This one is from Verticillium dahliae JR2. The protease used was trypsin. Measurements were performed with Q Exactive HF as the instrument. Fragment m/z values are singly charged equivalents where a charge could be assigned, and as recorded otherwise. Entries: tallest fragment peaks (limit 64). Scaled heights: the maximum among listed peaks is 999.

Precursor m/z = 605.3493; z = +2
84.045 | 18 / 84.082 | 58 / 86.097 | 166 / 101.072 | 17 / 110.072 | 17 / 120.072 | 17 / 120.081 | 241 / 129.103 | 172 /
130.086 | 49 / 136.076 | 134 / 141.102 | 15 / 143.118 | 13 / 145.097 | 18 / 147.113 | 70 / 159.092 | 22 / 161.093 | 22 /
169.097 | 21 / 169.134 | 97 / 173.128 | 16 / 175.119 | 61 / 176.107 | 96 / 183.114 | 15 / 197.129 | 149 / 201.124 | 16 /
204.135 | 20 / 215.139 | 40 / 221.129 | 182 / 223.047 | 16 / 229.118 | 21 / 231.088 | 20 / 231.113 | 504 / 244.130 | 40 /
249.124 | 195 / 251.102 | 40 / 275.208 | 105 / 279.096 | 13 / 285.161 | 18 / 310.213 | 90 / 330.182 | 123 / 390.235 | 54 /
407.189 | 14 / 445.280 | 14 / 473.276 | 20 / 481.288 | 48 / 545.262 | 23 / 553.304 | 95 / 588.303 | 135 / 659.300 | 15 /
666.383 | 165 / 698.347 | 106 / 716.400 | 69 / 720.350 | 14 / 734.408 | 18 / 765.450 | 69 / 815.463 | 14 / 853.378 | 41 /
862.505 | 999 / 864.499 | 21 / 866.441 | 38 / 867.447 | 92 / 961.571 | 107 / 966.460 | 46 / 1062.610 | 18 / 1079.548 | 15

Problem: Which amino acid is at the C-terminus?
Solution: Lysine, written K.

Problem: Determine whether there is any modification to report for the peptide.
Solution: No, nothing to report.

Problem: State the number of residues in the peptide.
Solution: Length: 10 residues.

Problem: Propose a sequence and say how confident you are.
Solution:
#1 FTVPVLYDKK (prob. 99%)

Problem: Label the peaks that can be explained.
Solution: 862.505: y7, 231.113: b2-H2O, 120.081: immonium F, 249.124: b2, 221.129: a2, 129.103: y1-H2O, 86.097: immonium L/I, 666.383: y5, 197.129: internal-VP, 588.303: internal-PVLYD, 136.076: immonium Y, 330.182: b3-H2O, 961.571: y8, 275.208: y2, 169.134: internal-VP-CO, 553.304: y4, 310.213: internal-PVL, 147.113: y1, 765.450: y6, 716.400: internal-PVLYDK, 84.082: immonium K-NH3, 390.235: y3, 130.086: y1-NH3, 481.288: y8^2, 251.102: internal-YD-CO, 244.130: internal-DK, 473.276: internal-PVLY, 1062.610: y9, 201.124: internal-TV, 173.128: internal-TV-CO, 183.114: internal-TV-H2O, 279.096: internal-YD

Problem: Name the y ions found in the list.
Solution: y1, y2, y3, y4, y5, y6, y7, y8 and y9.

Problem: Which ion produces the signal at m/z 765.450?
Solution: Peak at m/z 765.450, assigned y6: the last 6 residues (VLYDKK), charge 1+.

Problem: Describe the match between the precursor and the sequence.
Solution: Theoretical m/z 605.3475; mass error +2.9 ppm.

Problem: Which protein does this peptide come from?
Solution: GST C-terminal domain-containing protein (BJF96_g2439, A0A2J8DIH4), residues 136 to 145.